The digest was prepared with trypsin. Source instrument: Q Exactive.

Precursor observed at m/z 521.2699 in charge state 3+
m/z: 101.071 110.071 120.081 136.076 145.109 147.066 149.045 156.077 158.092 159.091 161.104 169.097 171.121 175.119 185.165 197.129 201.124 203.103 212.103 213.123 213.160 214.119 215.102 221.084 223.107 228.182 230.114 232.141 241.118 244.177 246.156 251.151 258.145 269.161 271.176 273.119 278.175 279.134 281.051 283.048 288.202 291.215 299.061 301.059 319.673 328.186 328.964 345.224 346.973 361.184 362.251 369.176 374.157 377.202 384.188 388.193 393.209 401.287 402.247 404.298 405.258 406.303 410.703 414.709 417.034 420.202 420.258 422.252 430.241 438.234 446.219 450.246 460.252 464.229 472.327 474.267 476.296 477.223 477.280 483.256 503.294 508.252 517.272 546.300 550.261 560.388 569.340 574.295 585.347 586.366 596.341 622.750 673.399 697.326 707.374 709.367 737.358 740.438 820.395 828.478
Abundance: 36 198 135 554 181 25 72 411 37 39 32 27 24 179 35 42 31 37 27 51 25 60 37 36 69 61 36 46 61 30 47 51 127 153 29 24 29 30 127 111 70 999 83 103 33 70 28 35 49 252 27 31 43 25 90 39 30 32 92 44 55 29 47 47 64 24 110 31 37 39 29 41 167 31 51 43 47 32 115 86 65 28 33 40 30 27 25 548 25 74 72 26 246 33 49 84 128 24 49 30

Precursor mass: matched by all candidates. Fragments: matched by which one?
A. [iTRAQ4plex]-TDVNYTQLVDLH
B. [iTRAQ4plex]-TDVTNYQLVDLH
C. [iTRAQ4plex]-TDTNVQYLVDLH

Best fit: A

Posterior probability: 0.99
Ions assigned:
156.077: y(1)
269.161: y(2)
384.188: y(3)
483.256: y(4)
596.341: y(5)
246.156: b(1)
361.184: b(2)
460.252: b(3)
574.295: b(4)
737.358: b(5)
251.151: y(2)-H2O
707.374: y(6)-NH3
820.395: b(6)-H2O
546.300: a(4)
709.367: a(5)
328.186: int(LVD)
101.071: imm Q
110.071: imm H
136.076: imm Y
145.109: tag ion